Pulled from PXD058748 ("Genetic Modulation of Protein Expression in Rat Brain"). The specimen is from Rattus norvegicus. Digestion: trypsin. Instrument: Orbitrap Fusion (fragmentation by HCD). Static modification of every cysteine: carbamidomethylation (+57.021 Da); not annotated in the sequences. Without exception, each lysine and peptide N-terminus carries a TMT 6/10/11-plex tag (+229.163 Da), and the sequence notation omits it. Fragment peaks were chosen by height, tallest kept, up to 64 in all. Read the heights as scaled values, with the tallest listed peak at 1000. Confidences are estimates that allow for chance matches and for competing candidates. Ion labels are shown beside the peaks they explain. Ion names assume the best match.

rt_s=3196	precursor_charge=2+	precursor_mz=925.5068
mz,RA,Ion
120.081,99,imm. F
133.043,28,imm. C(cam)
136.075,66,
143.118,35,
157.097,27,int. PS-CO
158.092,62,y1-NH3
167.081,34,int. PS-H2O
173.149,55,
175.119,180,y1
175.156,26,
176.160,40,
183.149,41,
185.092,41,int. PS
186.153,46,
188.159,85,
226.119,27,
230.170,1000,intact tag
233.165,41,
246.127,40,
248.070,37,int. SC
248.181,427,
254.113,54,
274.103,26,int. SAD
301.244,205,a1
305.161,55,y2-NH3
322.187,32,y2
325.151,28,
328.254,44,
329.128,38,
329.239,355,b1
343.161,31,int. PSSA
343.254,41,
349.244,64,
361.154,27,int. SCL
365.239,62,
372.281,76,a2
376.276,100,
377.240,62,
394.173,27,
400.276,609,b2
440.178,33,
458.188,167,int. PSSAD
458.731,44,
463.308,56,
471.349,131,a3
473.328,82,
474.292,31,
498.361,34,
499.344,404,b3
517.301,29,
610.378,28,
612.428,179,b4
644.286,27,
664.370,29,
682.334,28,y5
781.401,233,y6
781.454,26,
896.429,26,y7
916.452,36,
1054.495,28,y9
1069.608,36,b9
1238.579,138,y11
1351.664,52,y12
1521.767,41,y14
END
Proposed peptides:
- VAVLPSSADVSCLFR [secure]
PTMs: only the fixed ones
Chemical formula: C79[13C]4H137N20[15N]O24S
Calculated mass: 1848.9971 Da
Observed mass: 1848.999 Da